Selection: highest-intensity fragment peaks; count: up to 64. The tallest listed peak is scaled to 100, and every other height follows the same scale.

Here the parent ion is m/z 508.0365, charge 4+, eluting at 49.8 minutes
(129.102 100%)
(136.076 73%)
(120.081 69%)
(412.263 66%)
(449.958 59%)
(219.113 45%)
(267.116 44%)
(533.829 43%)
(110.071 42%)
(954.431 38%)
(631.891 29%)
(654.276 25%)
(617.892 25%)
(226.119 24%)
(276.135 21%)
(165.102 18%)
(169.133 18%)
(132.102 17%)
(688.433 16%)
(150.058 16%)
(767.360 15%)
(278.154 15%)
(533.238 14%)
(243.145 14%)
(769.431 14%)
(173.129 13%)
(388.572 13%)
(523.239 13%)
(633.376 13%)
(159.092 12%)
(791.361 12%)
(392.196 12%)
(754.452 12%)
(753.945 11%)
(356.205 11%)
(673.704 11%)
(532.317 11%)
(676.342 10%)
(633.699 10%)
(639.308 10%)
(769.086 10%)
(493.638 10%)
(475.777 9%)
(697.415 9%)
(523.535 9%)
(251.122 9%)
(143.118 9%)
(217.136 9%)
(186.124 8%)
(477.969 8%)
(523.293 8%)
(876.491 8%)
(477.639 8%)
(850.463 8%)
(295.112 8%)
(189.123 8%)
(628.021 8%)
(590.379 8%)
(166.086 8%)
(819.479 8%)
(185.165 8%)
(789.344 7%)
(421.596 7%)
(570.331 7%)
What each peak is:
b9 2+ 533.829
b11 2+ 631.891
y5 654.276
b12 2+ 688.433
y1 150.058
y6 767.360
y2 278.154
b10 3+ 388.572
y4 523.239
y3 392.196
b13 2+ isotope 754.452
b13 2+ 753.945
b3 356.205
b5-NH3 523.293
b15 2+ 876.491
b14 2+ 819.479
b11 3+ 421.596
Assignment: RQAIAERIKPVLMMNKM
Confidence: high
Elemental formula: C87H157N27O22S3 | Mass error: +0.5 ppm | Cleavages seen: 9 of 16 | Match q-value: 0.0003 | Source protein: Elongation factor 2 (EEF2, P13639) | Residues: 144-160 | Precursor neutral mass: 2028.117 Da | Order not fixed by the main ion series: R1-A3, I4-K9

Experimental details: Species listed for the study: Escherichia coli and Homo sapiens. Experimental condition: strain: A549; material: cells. Digestion protocol: none (no protease). Instrument: Orbitrap Exploris 480; fragmentation: HCD.